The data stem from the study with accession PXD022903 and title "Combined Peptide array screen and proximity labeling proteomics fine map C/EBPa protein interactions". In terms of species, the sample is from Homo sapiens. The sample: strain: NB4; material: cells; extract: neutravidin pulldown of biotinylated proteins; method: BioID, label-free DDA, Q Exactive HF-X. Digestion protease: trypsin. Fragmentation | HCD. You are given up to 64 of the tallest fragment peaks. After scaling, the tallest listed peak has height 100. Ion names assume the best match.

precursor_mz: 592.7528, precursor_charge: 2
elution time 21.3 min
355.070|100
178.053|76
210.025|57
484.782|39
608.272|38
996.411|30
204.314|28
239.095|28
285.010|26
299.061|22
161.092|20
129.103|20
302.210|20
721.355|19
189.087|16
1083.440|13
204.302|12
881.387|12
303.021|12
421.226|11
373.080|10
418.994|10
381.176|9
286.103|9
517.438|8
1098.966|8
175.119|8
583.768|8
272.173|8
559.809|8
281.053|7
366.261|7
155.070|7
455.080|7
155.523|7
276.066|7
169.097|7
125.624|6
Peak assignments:
608.272: y6
721.355: y7
881.387: y8
996.411: y9
1083.440: y10
189.087: b2
129.103: y1-H2O
286.103: b3-H2O
161.092: a2
Top hit: TSDC[Carbamidomethyl]IGSEGMK
Reliability: 99%
Alternative assignments: none
Monoisotopic mass: 1183.4849 Da
Cleavages seen: 5 of 10
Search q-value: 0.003
Taxon: Homo sapiens
Measured neutral mass: 1183.491 Da
Order not fixed by the main ion series: G6-K11